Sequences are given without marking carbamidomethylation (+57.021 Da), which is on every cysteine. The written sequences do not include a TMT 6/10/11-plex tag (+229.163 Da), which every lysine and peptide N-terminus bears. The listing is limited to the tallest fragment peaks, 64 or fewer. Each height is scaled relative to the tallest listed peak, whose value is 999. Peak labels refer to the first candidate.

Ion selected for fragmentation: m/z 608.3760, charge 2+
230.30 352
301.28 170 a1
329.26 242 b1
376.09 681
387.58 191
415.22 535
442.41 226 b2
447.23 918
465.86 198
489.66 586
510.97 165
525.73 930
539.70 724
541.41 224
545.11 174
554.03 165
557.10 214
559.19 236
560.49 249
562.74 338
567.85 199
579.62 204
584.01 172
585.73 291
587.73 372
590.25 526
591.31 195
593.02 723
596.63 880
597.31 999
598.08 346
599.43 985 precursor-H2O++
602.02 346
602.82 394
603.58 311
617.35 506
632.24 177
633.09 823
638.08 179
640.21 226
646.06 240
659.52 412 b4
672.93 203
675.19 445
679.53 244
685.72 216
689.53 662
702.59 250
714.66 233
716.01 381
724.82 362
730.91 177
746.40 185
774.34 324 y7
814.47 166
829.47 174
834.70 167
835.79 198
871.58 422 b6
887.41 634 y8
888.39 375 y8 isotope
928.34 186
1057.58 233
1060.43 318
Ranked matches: {"VLCGVLGLR": "favoured, 80%", "VLCGVIGLR": "outside chance, 15%"}
Leucine and isoleucine cannot be told apart here.
Observed mass: 1214.737 Da

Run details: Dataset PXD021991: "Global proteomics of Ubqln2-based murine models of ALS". Organisms in this study: Homo sapiens and Mus musculus. Enzyme used for proteolysis: trypsin. Which fragmentation method? CID. Fragment masses are of low resolution, good to about 0.5 m/z.